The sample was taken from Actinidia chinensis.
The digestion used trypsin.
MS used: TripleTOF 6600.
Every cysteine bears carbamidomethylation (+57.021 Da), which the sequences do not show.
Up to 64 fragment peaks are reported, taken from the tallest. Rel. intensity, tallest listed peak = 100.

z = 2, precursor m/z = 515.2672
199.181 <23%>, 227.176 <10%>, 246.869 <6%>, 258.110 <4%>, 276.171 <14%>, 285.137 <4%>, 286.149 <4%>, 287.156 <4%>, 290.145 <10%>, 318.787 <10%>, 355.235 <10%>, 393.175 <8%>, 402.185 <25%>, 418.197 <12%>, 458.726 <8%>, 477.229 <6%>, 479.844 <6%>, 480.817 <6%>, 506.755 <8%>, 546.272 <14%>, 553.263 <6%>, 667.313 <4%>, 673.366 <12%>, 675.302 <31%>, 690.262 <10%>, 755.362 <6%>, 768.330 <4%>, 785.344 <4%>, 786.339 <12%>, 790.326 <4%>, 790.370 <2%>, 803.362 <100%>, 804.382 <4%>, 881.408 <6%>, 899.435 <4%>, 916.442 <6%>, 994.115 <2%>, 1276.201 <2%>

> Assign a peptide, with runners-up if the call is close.
LLQEQQDR, very high

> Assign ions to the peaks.
mz,ion
199.181,a2
227.176,b2
290.145,y2
355.235,b3
393.175,y6-18^2
402.185,y6^2
418.197,y3
458.726,y7^2
506.755,prec-17^2
546.272,y4
675.302,y5
785.344,y6-18
786.339,y6-17
803.362,y6
899.435,y7-17
916.442,y7

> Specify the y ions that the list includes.
y2, y3, y4, y5, y6 and y7.